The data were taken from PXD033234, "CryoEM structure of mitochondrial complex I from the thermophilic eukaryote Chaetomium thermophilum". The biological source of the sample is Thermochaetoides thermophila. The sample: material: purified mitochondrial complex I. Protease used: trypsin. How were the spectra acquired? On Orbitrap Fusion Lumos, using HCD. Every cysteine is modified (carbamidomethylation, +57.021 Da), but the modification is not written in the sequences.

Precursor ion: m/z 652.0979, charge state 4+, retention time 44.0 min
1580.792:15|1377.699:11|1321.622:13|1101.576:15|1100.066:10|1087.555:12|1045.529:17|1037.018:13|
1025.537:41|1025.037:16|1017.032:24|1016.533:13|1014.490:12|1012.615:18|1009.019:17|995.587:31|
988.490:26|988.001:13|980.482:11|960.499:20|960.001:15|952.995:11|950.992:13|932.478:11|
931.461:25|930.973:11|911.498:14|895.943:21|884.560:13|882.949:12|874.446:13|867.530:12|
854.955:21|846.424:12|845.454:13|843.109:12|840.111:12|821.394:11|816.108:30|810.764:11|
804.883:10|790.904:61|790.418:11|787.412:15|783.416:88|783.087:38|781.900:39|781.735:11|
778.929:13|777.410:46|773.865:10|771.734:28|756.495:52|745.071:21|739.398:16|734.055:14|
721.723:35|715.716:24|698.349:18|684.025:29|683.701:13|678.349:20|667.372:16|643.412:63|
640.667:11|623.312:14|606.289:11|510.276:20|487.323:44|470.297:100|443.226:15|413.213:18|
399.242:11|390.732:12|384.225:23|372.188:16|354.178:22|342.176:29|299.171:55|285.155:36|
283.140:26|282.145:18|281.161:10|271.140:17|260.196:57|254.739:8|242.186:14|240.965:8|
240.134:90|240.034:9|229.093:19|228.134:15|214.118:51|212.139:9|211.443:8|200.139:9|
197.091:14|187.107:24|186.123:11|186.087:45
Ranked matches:
  ASVNALNNLKPANFDQQLGVNIIK plus an aluminium ion in place of three protons (+23.958 Da), site not determined (good, 90%)
Assigned peaks: 470.297: y4-NH3; 240.134: b3-H2O; 783.416: y21^3; 643.412: y6; 790.904: y14^2; 260.196: y2; 299.171: int(NAL); 756.495: y7; 214.118: int(VN); 186.087: int(NA); 487.323: y4; 1025.537: y18^2; 781.900: y14-H2O^2; 285.155: int(VNA); 721.723: y19^3; 995.587: y9-NH3; 342.176: int(LNN); 684.025: y18^3; 283.140: int(PAN); 187.107: int(SV); 1017.032: y18-NH3^2; 384.225: int(LGVN); 354.178: b4-H2O; 854.955: y15^2; 960.499: y17-NH3^2 M+1; 229.093: int(NN); 413.213: int(NALN); 1012.615: y9; 698.349: y12-NH3^2; 271.140: int(GVN); 372.188: b4; 228.134: int(LN); 960.001: y17-NH3^2; 1580.792: y14; 443.226: b5; 911.498: y16^2; 242.186: y2-H2O; 884.560: y8; 845.454: y23^3; 1016.533: y18-H2O^2; 867.530: y8-NH3; 186.123: int(VN-CO); 200.139: int(LN-CO)